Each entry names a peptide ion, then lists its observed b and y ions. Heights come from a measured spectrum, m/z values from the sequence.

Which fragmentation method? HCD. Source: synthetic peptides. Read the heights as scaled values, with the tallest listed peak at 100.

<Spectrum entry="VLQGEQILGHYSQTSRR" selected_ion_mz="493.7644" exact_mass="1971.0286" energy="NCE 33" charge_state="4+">
<mz_values>175.119 213.160 341.218 345.509 364.516 367.699 402.211 439.906 449.230 517.760 544.613 546.271 602.813 647.358 655.341 659.355 723.384 734.390 768.425 787.905 816.416 880.445 897.454</mz_values>
<intensity_values>16 15 3 5 7 4 7 2 13 16 7 89 100 1 1 48 31 2 1 12 38 5 1</intensity_values>
<ann>"y1" "b2" "b3" "y8³⁺" "y9³⁺" "y6²⁺" "y10³⁺" "y11³⁺" "y7²⁺" "y8²⁺" "y14³⁺" "y9²⁺" "y10²⁺" "y5" "b6" "y11²⁺" "y12²⁺" "y6" "b7" "y13²⁺" "y14²⁺" "y15²⁺" "y7"</ann>
</Spectrum>

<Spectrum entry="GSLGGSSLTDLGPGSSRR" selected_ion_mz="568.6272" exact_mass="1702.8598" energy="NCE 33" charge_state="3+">
<mz_values>145.061 175.119 315.166 358.694 415.236 472.749 523.273 579.815 623.331 666.847 695.358 716.380 723.868 780.410 829.464</mz_values>
<intensity_values>3 2 2 1 23 2 6 5 10 8 29 2 100 9 3</intensity_values>
<ann>"b2" "y1" "b4" "y7²⁺" "y8²⁺" "y9²⁺" "y10²⁺" "y11²⁺" "y12²⁺" "y13²⁺" "y14²⁺" "y7" "y15²⁺" "y16²⁺" "y8"</ann>
</Spectrum>

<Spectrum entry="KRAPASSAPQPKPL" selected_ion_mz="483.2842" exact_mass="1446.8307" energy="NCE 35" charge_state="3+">
<mz_values>132.102 227.655 229.155 262.669 285.203 306.185 340.211 349.701 356.240 357.250 375.729 385.219 433.746 454.302 497.775 498.280 524.330 546.301 546.806 582.361 610.349 611.362 679.414 698.394 750.451 769.432 837.483 866.484 924.515 994.543 995.552</mz_values>
<intensity_values>6 2 100 4 2 5 58 12 2 5 3 20 4 49 10 6 8 2 2 3 3 9 39 8 3 35 3 1 1 14 6</intensity_values>
<ann>"y1" "y4²⁺" "y2" "b5²⁺" "b2" "b6²⁺" "y6²⁺" "b7²⁺" "b3" "y3" "y7²⁺" "b8²⁺" "b9²⁺" "y4" "b10²⁺" "y10²⁺" "b5" "b11²⁺" "y11²⁺" "y5" "b12²⁺" "b6" "y6" "b7" "y7" "b8" "y8" "b9" "y9" "b10" "y10"</ann>
</Spectrum>

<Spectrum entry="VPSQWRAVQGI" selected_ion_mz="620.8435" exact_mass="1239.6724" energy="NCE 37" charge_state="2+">
<mz_values>132.102 189.123 197.128 284.160 317.182 413.222 571.309 643.389 754.399 825.437 829.468 924.505 957.526 1044.558 1052.564 1141.611</mz_values>
<intensity_values>12 12 10 2 4 9 5 16 2 24 37 8 29 100 4 36</intensity_values>
<ann>"y1" "y2" "b2" "b3" "y3" "b7²⁺" "y10²⁺" "y6" "b6" "b7" "y7" "b8" "y8" "y9" "b9" "y10"</ann>
</Spectrum>

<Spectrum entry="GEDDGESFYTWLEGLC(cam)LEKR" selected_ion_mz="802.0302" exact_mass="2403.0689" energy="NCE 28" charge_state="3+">
<mz_values>175.119 187.071 302.098 303.214 417.125 432.257 438.242 474.147 502.763 559.305 603.189 652.345 690.221 702.869 705.371 784.401 818.455 857.935 875.477 901.451 965.972 994.483 1004.519 1051.996 1109.510 1117.603 1303.683 1404.730</mz_values>
<intensity_values>7 59 23 11 15 2 2 2 2 5 4 10 2 21 12 40 5 27 25 100 24 50 19 35 66 16 9 8</intensity_values>
<ann>"y1" "b2" "b3" "y2" "b4" "y3" "y7²⁺" "b5" "y8²⁺" "y9²⁺" "b6" "y10²⁺" "b7" "y11²⁺" "y5" "y12²⁺" "y6" "y13²⁺" "y7" "y14²⁺" "y15²⁺" "y16²⁺" "y8" "y17²⁺" "y18²⁺" "y9" "y10" "y11"</ann>
</Spectrum>

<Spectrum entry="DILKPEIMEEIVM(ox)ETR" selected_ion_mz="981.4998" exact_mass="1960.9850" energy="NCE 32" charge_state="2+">
<mz_values>175.119 229.118 276.167 342.202 405.209 470.297 552.245 567.350 651.313 696.393 746.855 764.397 779.399 809.477 810.902 867.444 893.440 894.444 923.986 940.517 1022.482 1153.523 1266.607 1311.687 1395.649 1492.702 1557.790 1620.797</mz_values>
<intensity_values>4 98 11 24 2 2 4 3 5 3 10 5 11 3 25 4 5 3 2 3 8 14 7 2 4 100 4 3</intensity_values>
<ann>"y1" "b2" "y2" "b3" "y3" "b4" "y4" "b5" "y5" "b6" "y12²⁺" "y6" "b13²⁺" "b7" "y13²⁺" "y14²⁺" "y7" "b15²⁺" "y15²⁺" "b8" "y8" "y9" "y10" "b11" "y11" "y12" "b13" "y13"</ann>
</Spectrum>